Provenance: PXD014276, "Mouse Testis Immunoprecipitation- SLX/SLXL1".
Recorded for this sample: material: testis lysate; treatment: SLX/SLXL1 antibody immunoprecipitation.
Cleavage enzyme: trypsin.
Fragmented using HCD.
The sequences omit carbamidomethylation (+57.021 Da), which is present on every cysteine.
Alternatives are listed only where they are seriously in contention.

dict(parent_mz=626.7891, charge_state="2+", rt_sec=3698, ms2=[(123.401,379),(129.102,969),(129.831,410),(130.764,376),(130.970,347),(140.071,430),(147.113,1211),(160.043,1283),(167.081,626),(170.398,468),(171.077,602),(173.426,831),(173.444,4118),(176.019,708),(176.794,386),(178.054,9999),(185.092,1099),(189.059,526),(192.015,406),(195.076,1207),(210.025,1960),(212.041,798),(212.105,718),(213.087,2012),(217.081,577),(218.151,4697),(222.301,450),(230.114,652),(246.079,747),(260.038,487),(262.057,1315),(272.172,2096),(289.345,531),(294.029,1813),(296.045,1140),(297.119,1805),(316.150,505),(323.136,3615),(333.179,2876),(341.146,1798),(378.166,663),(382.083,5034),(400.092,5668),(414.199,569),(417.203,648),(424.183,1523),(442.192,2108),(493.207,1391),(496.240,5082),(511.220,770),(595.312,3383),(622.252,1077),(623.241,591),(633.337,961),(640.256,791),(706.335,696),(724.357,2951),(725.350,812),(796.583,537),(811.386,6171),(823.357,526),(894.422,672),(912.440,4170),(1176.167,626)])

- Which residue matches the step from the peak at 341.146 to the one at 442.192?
  The gap comes to 101.046. The residue that fits is threonine (T), residue mass 101.048.

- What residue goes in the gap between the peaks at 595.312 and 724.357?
  They sit 129.045 apart, and that matches glutamate (E) (residue mass 129.043).

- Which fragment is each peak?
  y(1)-H2O 129.102
y(1) 147.113
a(2) 185.092
b(2)-H2O 195.076
TQ-H2O internal 212.105
b(2) 213.087
SE internal 217.081
y(2) 218.151
TQ internal 230.114
y(3)-NH3 316.150
b(3)-H2O 323.136
y(3) 333.179
b(3) 341.146
VYD internal 378.166
a(4) 414.199
b(4)-H2O 424.183
b(4) 442.192
y(4) 496.240
b(5)-H2O 511.220
y(5) 595.312
b(6)-H2O 640.256
y(6)-H2O 706.335
y(6) 724.357
y(7) 811.386
y(8)-H2O 894.422
y(8) 912.440

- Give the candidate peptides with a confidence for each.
  [Gln->pyro-Glu]-QTQTSEVYDAK
ID confidence: high, 99%

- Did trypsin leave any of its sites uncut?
  The peptide contains none.

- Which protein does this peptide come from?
  Pericentriolar material 1 protein (Pcm1, Q9R0L6), residues 1749 to 1759.

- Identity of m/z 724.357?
  The peak at m/z 724.357 is the ion y(6), which here means the last 6 residues (EVYDAK), charge 1+.

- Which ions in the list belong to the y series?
  y1, y2, y3, y4, y5, y6, y7 and y8.